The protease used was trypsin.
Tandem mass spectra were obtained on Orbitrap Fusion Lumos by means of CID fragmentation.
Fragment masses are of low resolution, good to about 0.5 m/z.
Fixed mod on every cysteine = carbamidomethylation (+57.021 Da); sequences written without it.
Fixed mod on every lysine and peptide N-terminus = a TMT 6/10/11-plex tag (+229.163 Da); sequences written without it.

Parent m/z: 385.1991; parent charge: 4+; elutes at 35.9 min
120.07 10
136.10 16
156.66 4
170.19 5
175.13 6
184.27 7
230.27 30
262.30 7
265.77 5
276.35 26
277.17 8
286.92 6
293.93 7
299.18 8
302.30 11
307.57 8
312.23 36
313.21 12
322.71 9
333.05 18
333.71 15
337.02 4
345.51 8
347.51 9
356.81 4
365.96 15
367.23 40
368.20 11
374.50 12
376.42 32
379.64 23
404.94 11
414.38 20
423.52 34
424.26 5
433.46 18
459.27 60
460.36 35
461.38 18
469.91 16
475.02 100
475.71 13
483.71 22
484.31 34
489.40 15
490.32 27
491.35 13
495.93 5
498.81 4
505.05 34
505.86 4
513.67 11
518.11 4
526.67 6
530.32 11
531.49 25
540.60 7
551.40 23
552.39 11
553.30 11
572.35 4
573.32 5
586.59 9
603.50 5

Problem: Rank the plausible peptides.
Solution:
1. HYYDGTIFHR | 0.99

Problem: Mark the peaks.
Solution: imm F 120.07, imm Y 136.10, y1 175.13, y3 2+ 230.27, y2 312.23, y6 2+ 365.96, b1 367.23, b1 isotope 368.20, b4 2+ 404.94, y7 2+ 423.52, b5 2+ 433.46, y3 459.27, b6 2+ 483.71, y8 2+ 505.05, b2 530.32, b7-H2O 2+ 531.49, y4 572.35, y9 2+ 586.59

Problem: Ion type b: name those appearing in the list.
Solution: b1, b2, b4, b5 and b6.